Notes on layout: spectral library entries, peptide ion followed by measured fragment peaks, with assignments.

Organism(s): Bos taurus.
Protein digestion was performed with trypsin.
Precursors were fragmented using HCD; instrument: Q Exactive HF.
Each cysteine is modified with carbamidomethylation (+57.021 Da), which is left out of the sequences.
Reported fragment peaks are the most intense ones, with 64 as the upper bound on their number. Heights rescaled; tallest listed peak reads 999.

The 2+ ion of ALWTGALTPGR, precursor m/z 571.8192
[
141.101(81)
142.066(34)
147.112(122)
157.097(72)
157.134(252) a2
159.079(43)
159.092(999) imm(W)
170.061(35)
171.076(64)
173.128(137)
175.105(63)
175.119(136) y1
177.103(34)
185.091(46)
185.128(126) b2
185.165(44)
186.123(158)
187.087(82)
198.087(46)
199.180(60)
201.122(122)
203.103(106)
205.096(47)
214.119(115)
215.138(56) LT internal
216.098(124)
216.835(308)
219.149(68)
223.155(40)
227.174(39)
227.700(35)
242.111(63)
260.140(50) WT-CO internal
285.119(97)
288.134(139) WT internal
288.202(127)
303.130(37)
304.100(68)
304.139(65)
312.166(64) y3-NH3
326.185(56)
329.194(227) y3
343.197(38) TGAL internal
371.196(104)
402.176(87)
430.240(233) y4
472.254(56) b4
488.283(49)
515.268(38)
543.327(177) y5
601.306(61)
614.360(144) y6
629.399(60)
635.347(72)
671.383(594) y7
736.397(112)
772.433(450) y8
774.423(39)
896.451(43)
929.540(71)
940.493(194) y9-H2O
958.509(92) y9
1054.509(107)
1055.489(56)
]
Chance of being right: 99%

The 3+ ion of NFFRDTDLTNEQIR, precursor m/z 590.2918
[
142.123(109)
143.118(105)
147.113(386)
171.113(146)
173.128(258)
175.119(357) y1
187.144(196)
197.129(143)
199.180(110)
201.123(220)
203.102(131)
215.139(119)
216.097(259)
216.469(509)
216.496(276)
219.149(999)
231.096(101)
233.129(109)
233.164(435)
234.123(284) a2
240.133(231)
246.127(98)
247.143(211)
258.145(196)
261.159(110)
262.118(140) b2
263.102(99)
266.159(125)
276.171(95)
284.171(333)
288.204(129) y2
300.157(106)
304.101(187)
304.137(121)
319.199(98)
334.140(182)
343.234(151)
371.229(236)
399.195(113)
433.204(92)
545.304(171) y4
577.292(96)
615.272(114)
642.317(100) y5-NH3
659.349(358) y5
660.339(109)
697.314(411)
705.374(224)
760.397(234) y6
762.893(397)
785.383(107)
810.403(370)
836.420(254)
836.934(121)
872.408(121)
896.385(323) b7
897.376(107)
949.506(132)
957.479(91)
980.517(390)
984.517(119)
1067.530(222)
1094.578(125)
1225.614(105)
]
Chance of being right: 99%